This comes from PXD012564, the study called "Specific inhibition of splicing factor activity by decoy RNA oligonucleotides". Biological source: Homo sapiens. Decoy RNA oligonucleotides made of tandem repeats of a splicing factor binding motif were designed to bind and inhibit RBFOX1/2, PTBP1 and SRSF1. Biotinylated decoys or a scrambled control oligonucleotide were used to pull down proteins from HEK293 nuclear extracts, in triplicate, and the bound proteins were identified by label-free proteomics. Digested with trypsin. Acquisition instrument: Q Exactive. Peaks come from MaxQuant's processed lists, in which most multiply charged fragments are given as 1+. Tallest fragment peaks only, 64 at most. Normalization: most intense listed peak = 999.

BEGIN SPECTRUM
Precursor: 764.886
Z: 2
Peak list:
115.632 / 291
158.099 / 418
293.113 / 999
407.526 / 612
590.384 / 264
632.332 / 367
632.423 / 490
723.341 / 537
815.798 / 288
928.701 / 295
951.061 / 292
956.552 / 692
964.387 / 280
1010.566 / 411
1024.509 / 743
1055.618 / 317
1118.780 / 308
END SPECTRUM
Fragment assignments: 293.113 b2, 1024.509 y10, 723.341 y7
Match: YEIVSTLGEGTFGR, probability 60%
Measured neutral mass: 1527.757 Da